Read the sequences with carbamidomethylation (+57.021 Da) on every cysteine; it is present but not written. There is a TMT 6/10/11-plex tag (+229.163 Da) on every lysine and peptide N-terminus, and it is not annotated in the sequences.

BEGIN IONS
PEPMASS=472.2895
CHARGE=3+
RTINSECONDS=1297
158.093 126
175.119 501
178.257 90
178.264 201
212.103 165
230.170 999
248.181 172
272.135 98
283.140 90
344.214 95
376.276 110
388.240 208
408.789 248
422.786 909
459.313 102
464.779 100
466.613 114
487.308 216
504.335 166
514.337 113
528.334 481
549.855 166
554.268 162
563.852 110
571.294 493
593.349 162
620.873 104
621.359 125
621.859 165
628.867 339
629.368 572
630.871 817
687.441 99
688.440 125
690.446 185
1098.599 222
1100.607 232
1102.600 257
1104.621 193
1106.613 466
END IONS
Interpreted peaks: 158.093 = y1-NH3, 175.119 = y1, 230.170 = whole tag, 272.135 = y2-NH3, 283.140 = internal-PNA, 388.240 = b2, 422.786 = b4++, 459.313 = a3, 464.779 = y6++, 466.613 = prec-NH3+++, 487.308 = b3, 528.334 = b6++, 554.268 = y5-NH3, 563.852 = b7++, 571.294 = y5, 620.873 = b8++
Plausible peptides: {"GTVKPNANR": "high"}
PTMs: only the fixed ones
Formula: C55[13C]8H109N17[15N]2O17
Precursor mass error: +0.6 ppm
Taxon: Cricetulus griseus
Observed mass: 1413.847 Da
Order not fixed by the main ion series: G1-T2, P5-N6

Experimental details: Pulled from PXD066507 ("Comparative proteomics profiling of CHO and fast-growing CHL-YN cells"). Sample: Cricetulus griseus. Experimental condition: tmt channels: CHO-K1-IgG cells, CHL-YN-IgG cells, lung tissue (triplicates); fraction: 12. Cleaved with trypsin. Instrument: Orbitrap Fusion Lumos, HCD.